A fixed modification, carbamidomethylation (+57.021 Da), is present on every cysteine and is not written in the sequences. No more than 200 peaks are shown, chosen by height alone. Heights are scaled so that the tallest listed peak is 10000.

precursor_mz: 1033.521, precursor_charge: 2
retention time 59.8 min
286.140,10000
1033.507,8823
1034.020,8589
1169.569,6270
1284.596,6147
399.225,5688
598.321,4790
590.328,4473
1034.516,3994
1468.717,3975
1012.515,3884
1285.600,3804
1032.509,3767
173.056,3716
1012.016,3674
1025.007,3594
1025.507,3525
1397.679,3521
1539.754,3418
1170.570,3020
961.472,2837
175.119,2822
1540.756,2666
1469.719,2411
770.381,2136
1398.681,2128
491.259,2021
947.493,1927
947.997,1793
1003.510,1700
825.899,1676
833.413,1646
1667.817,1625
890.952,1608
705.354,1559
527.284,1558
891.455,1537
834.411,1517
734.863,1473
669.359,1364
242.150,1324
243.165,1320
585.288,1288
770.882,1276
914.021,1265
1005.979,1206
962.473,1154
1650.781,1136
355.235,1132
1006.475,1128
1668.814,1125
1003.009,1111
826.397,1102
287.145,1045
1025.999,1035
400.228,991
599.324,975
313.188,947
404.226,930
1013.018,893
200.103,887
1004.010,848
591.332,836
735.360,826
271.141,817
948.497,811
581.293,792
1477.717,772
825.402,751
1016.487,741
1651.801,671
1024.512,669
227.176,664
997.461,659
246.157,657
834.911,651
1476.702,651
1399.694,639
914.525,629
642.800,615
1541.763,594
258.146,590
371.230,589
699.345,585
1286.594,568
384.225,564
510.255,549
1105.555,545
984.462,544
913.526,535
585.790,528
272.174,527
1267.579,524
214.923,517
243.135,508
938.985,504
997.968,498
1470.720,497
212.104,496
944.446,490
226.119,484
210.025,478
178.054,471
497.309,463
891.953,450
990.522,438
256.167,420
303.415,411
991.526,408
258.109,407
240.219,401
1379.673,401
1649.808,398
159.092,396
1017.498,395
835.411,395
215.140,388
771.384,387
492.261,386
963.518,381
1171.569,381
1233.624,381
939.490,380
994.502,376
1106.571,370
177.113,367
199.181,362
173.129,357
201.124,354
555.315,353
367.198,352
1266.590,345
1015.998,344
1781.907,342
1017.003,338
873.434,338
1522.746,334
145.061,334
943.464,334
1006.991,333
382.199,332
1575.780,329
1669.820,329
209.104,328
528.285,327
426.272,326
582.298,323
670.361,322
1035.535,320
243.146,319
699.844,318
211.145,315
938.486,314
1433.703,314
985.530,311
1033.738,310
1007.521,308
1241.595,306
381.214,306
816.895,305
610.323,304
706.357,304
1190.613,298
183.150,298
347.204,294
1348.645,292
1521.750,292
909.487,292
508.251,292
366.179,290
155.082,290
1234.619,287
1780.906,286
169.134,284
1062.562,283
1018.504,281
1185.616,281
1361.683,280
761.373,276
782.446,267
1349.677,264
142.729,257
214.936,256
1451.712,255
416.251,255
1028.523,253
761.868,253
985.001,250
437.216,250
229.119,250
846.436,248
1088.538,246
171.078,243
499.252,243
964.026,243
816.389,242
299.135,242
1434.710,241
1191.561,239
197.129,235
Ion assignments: 175.12 is y1+ +R; 246.16 is y2+ +A; 347.20 is y3+ +T; 404.23 is y4+ +G; 491.26 is y5+ +S; 590.33 is y6+ +V; 705.35 is y7+ +D; 833.41 is y8+ +Q; 961.47 is y9+ +Q; 1169.57 is y11+ +HA; 585.29 is y11++; 1284.60 is y12+ +D; 642.80 is y12++; 1397.68 is y13+ +I; 699.35 is y13++; 1468.72 is y14+ +A; 734.86 is y14++; 1539.75 is y15+ +A; 770.38 is y15++; 1667.82 is y16+ +Q; 1780.91 is y17+ +L; 890.95 is y17++; 947.49 is y18++ +L; 173.06 is b1+ +[Carbamyl]-E; 286.14 is b2+ +L; 399.23 is b3+ +L; 527.28 is b4+ +Q; 598.32 is b5+ +A; 669.36 is b6+ +A; 782.45 is b7+ +I; 1233.62 is b11+; 1361.68 is b12+ +Q; 1476.70 is b13+ +D; 1575.78 is b14+ +V; 816.39 is y8-NH3+; 943.46 is y9-H2O+; 944.45 is y9-NH3+; 1266.59 is y12-H2O+; 1267.58 is y12-NH3+; 1379.67 is y13-H2O+; 1521.75 is y15-H2O+; 761.37 is y15-H2O++; 1649.81 is y16-H2O+; 1650.78 is y16-NH3+; 825.40 is y16-H2O++; 825.90 is y16-NH3++; 938.49 is y18-H2O++; 938.99 is y18-NH3++; 381.21 is b3-H2O+; 510.26 is b4-NH3+; 581.29 is b5-NH3+; 1088.54 is b10-NH3+; 145.06 is a1+; 258.15 is a2+; 371.23 is a3+; 1024.51 is prec-H2O++; 1025.01 is prec-NH3++; 199.18 is LL-CO internal; 200.10 is QA internal; 201.12 is ID-CO internal; 209.10 is HA internal; 227.18 is LL internal; 229.12 is ID internal; 242.15 is LQ internal; 256.17 is AAI internal; 271.14 is QAA internal; 313.19 is LQA internal; 355.24 is LLQ internal; 366.18 is IDH internal; 384.23 is LQAA internal; 426.27 is LLQA internal; 437.22 is AIDH internal; 287.15 is b2+ M+1; 400.23 is b3+ M+1; 492.26 is y5+ M+1; 528.29 is b4+ M+1; 582.30 is b5-NH3+ M+1; 585.79 is y11++ M+1; 591.33 is y6+ M+1; 599.32 is b5+ M+1; 670.36 is b6+ M+1; 699.84 is y13++ M+1; 706.36 is y7+ M+1; 735.36 is y14++ M+1; 761.87 is y15-H2O++ M+1; 770.88 is y15++ M+1; 771.38 is y15++ M+2; 826.40 is y16-NH3++ M+1; 834.41 is y8+ M+1; 835.41 is y8+ M+2; 891.46 is y17++ M+1; 891.95 is y17++ M+2; 939.49 is y18-NH3++ M+1; 948.00 is y18++ M+1; 948.50 is y18++ M+2; 962.47 is y9+ M+1; 1025.51 is prec-NH3++ M+1; 1170.57 is y11+ M+1; 1171.57 is y11+ M+2; 1234.62 is b11+ M+1; 1285.60 is y12+ M+1; 1286.59 is y12+ M+2; 1398.68 is y13+ M+1; 1399.69 is y13+ M+2; 1469.72 is y14+ M+1; 1470.72 is y14+ M+2; 1477.72 is b13+ M+1; 1522.75 is y15-H2O+ M+1; 1540.76 is y15+ M+1; 1541.76 is y15+ M+2; 1668.81 is y16+ M+1; 1669.82 is y16+ M+2; 1781.91 is y17+ M+1
Peptide candidates:
1. [Carbamyl]-ELLQAAIDHAQQDVSGTAR	good, 90%
PTMs: carbamylation on the N-terminus
Share of listed intensity explained: 68%
Backbone bonds with an ion: 17 of 18
Source protein: Argininosuccinate synthase (argG, A0A0S4KP38)
Location: 326-344
Measured neutral mass: 2065.027 Da
Order taken from the database: H9-A10

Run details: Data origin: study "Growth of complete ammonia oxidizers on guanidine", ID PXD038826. This one is from Candidatus Nitrospira inopinata. The peptides result from digestion with trypsin. How were the spectra acquired? On Q Exactive HF, using HCD.